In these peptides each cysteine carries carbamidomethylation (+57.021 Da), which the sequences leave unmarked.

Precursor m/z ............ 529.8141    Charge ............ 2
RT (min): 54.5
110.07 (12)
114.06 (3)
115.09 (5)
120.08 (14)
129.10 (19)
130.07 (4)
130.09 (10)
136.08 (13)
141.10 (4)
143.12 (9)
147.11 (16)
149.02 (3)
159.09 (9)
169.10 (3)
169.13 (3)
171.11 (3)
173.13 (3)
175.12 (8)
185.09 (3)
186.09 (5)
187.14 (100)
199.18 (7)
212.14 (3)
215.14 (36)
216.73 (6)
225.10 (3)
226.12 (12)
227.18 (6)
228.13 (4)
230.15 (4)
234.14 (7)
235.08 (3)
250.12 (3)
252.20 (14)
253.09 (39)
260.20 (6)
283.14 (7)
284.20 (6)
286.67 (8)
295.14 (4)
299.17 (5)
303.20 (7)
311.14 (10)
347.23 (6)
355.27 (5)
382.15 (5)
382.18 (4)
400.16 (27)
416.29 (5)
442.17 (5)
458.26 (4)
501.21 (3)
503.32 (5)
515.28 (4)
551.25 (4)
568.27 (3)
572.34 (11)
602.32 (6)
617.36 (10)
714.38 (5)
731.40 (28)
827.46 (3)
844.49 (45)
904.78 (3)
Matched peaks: 147.11 [y1 +K] | 260.20 [y2 +L] | 416.29 [y4 +GV] | 503.32 [y5 +S] | 617.36 [y6 +N] | 731.40 [y7 +N] | 844.49 [y8 +L] | 215.14 [b2 +TL] | 129.10 [y1-H2O] | 130.09 [y1-NH3] | 714.38 [y7-NH3] | 827.46 [y8-NH3] | 187.14 [a2] | 199.18 [internal LL-CO] | 227.18 [internal LL] | 228.13 [internal LN]
Putative IDs:
  TLLNNSGVLK (prob. 99%)
Modifications: none | Chemical formula: C46H83N13O15 | Theoretical neutral mass: 1057.6132 Da | Mass error: +0.5 ppm | Bond coverage: 7 of 9 | Protein: non-specific serine/threonine protein kinase (A0A0F7ST16) | Position in protein: 341-350 | Organism: Phaffia rhodozyma

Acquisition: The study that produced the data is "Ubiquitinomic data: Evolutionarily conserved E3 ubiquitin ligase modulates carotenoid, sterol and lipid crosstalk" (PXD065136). The material is from Phaffia rhodozyma. The sample: strain: CBS 6938; genotype: wild type; material: cells; time: 12 h culture; extract: K-ε-GG ubiquitin remnant peptide enrichment. Digestion was done with trypsin. Mass spectrometer: Q Exactive HF-X. Fragmentation method: HCD.